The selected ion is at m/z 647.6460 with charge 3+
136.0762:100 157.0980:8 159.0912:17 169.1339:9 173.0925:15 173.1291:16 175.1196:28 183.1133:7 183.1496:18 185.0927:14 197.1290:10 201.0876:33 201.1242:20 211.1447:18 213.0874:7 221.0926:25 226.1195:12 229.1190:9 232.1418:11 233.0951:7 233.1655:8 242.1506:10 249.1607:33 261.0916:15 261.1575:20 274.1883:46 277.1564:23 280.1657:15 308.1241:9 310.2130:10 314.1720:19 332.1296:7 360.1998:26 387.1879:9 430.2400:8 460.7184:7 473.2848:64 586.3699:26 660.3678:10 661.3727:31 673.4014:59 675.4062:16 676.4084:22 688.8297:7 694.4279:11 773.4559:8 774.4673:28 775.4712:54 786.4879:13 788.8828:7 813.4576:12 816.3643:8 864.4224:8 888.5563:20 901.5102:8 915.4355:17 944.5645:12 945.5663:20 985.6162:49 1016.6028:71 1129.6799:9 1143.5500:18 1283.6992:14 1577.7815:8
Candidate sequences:
1. AELFYDDDADLSIIQGR | 99%
Mods: none; Molecular formula: C85H129N21O31; Intensity explained: 32%; Cleavages seen: 10 of 16; Protein match: Ketol-acid reductoisomerase (NADP(+)) (ilvC, A0ABY3YYL1); Protein positions: 2-18; Precursor neutral mass: 1939.916 Da; Order not fixed by the main ion series: A1-E2, F4-A9
Explained peaks: imm(Y) 136.0762, a2 173.0925, y1 175.1196, b2 201.0876, y2 232.1418, b3 314.1720, y3 360.1998, internal ADLS 387.1879, y4 473.2848, y5 586.3699, y6 673.4014, y7 786.4879, y8 901.5102

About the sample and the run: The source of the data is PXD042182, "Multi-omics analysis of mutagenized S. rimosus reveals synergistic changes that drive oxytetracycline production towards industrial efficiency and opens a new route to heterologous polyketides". In terms of species, the sample is from Streptomyces rimosus subsp. rimosus. Sample details: material: cells. Protease: trypsin. Mass spectrometer: Q Exactive HF. Note that fragments of known charge are reported as if singly charged.